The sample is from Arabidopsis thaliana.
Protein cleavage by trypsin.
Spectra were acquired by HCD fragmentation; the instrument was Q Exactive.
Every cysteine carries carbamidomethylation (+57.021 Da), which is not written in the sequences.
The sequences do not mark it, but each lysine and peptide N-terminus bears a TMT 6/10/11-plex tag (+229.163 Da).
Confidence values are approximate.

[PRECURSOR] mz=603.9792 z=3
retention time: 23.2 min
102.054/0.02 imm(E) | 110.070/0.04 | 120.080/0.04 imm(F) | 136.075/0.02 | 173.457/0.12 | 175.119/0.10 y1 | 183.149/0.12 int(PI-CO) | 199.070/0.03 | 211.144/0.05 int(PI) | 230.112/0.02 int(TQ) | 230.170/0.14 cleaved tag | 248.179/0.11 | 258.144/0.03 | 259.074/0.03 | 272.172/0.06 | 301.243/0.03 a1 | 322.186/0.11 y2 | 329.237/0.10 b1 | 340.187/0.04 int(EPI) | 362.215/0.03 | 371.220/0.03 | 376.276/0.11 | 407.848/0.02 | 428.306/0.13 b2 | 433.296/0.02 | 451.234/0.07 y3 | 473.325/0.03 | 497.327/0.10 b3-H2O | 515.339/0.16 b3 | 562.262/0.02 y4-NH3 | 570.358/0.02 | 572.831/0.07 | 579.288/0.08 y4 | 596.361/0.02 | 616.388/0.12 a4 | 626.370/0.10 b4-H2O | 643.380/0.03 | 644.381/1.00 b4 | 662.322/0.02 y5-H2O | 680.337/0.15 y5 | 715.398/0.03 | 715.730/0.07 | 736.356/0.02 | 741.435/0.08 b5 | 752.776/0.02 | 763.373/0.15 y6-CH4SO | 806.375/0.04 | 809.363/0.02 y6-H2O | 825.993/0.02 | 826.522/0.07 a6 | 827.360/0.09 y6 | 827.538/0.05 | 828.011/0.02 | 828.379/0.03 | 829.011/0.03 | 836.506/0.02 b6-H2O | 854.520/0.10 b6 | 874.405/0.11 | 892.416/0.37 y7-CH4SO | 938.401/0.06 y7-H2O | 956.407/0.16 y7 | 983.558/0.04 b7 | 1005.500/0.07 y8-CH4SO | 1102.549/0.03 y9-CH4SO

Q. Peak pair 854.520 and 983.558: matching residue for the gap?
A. The two peaks differ by 129.038; this matches glutamate (E), residue mass 129.043.

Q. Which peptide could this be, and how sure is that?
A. VVSEPIEM[+15.9949]TQEFR, 0.99